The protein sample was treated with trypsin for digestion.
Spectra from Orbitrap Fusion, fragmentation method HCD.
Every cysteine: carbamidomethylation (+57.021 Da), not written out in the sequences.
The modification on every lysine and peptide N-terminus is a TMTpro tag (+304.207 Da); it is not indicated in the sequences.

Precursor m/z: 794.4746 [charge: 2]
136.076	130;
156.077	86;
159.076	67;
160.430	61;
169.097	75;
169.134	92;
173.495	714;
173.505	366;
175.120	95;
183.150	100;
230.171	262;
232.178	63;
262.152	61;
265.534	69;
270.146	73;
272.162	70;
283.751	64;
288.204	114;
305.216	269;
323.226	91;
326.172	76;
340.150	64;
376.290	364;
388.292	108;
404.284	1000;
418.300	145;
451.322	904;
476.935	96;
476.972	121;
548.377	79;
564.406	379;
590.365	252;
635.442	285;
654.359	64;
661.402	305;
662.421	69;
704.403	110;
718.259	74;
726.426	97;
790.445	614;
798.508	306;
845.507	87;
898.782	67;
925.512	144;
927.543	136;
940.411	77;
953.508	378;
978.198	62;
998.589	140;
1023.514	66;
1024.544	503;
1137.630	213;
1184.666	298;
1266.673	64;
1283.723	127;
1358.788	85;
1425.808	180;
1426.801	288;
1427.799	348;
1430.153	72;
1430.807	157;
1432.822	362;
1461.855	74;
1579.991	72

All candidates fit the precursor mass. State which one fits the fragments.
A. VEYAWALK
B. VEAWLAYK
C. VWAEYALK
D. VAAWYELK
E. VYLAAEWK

C; VWAEYALK. Matched b and y ions per candidate: 8 for A, 6 for B, 14 for C, 6 for D and 4 for E.

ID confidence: confident
Fragment matches: 136.076 immonium Y, 305.216 cleaved tag, 376.290 a1, 404.284 b1, 451.322 y1, 564.406 y2, 590.365 b2, 635.442 y3, 661.402 b3, 790.445 b4, 798.508 y4, 925.512 a5, 927.543 y5, 953.508 b5, 998.589 y6, 1024.544 b6, 1137.630 b7, 1184.666 y7